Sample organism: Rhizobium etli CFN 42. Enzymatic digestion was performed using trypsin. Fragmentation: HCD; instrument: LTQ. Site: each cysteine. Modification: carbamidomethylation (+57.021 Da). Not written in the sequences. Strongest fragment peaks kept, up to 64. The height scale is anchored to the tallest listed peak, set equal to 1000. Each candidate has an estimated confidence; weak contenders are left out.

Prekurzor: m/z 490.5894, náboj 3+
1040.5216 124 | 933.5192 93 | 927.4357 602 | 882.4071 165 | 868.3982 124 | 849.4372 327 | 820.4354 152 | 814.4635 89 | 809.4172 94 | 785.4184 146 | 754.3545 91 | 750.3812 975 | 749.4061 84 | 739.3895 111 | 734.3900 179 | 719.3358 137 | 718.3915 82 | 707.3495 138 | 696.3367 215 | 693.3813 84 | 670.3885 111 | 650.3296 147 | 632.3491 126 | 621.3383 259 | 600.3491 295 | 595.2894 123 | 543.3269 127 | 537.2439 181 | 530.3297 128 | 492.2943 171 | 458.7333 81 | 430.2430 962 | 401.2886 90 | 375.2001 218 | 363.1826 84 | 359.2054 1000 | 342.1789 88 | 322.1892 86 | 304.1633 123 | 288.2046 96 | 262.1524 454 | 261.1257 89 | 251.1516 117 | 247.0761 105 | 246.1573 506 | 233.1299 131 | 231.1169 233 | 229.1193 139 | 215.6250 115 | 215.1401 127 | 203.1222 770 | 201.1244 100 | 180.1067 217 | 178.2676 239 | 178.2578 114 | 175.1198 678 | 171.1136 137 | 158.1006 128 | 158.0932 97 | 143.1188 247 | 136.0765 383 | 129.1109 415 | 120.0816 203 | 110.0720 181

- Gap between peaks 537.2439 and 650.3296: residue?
  The residue matching the gap of 113.0857 is leucine or isoleucine (L/I), residue mass 113.0841.

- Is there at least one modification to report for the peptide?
  Negative.

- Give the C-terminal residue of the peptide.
  The residue is arginine (R).

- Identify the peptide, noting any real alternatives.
  1. DGNIHIGYGIAPSR: 99%

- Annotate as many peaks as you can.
  110.07 (imm(H)), 136.08 (imm(Y)), 143.12 (int(IG-CO)), 158.09 (y1-NH3), 171.11 (int(IG)), 175.12 (y1), 180.11 (y3^2), 215.63 (y4^2), 251.15 (int(IH)), 262.15 (y2), 342.18 (y3-NH3), 359.21 (y3), 430.24 (y4), 537.24 (b5), 543.33 (y5), 600.35 (y6), 650.33 (b6), 707.35 (b7), 820.44 (y8), 927.44 (b9), 933.52 (y9), 1040.52 (b10)